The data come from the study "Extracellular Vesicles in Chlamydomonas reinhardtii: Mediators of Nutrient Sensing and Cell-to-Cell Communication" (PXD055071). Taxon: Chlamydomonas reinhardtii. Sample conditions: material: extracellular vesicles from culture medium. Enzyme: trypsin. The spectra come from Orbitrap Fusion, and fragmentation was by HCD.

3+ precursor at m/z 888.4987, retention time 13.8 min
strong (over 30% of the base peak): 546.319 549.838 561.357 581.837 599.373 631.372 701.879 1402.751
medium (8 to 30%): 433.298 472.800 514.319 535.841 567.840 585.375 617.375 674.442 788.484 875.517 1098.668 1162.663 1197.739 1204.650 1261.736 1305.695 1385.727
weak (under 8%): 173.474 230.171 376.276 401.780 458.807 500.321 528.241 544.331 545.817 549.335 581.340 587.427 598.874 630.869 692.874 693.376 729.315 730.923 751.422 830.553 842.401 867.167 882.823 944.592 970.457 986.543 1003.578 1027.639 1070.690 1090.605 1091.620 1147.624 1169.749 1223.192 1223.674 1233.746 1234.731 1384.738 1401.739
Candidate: [TMT6plex]-K[TMT6plex]SGVNM[Oxidation]AVPTGGSQSNIQGK[TMT6plex] (prob. 0.99)
Modified residues: a TMT 6/10/11-plex tag on the N-terminus, a TMT 6/10/11-plex tag on K1, oxidation on M6 and a TMT 6/10/11-plex tag on K20
Precursor error: +2.3 ppm
Explained intensity: 73%
Cleavages seen: 17 of 19
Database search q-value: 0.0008
From protein: Uncharacterized protein (CHLRE_02g077850v5, A0A2K3E0A7)
Residues: 711-730
Measured neutral mass: 2662.474 Da
Residues whose order the peaks leave open: S2-V4
Fragment matches: b7++ (581.837) | b8++ (631.372) | y12 (1402.751) | b6++ (546.319) | y3 (561.357) | y12++ (701.879) | b8 (1261.736) | y2 (433.298) | y6 (875.517) | b8-CH4SO (1197.739) | y10 (1204.650) | b7 (1162.663) | y4 (674.442) | b5++ (472.800) | b7-CH4SO (1098.668) | y5 (788.484) | y12-NH3 (1385.727) | y11 (1305.695) | a8 (1233.746) | y7 (1003.578) | y9 (1147.624) | b6 (1091.620) | b5 (944.592) | y8 (1090.605) | tag ion (230.171) | y12-H2O++ M+1 (693.376) | y12-H2O (1384.738) | y1 (376.276) | b4 (830.553) | y3-NH3 (544.331) | precursor-CH4SO+++ (867.167) | int. PTGGSQ (528.241) | precursor-NH3+++ (882.823) | y12-H2O++ (692.874) | b1 (587.427) | y7-NH3 (986.543) | y13++ (751.422)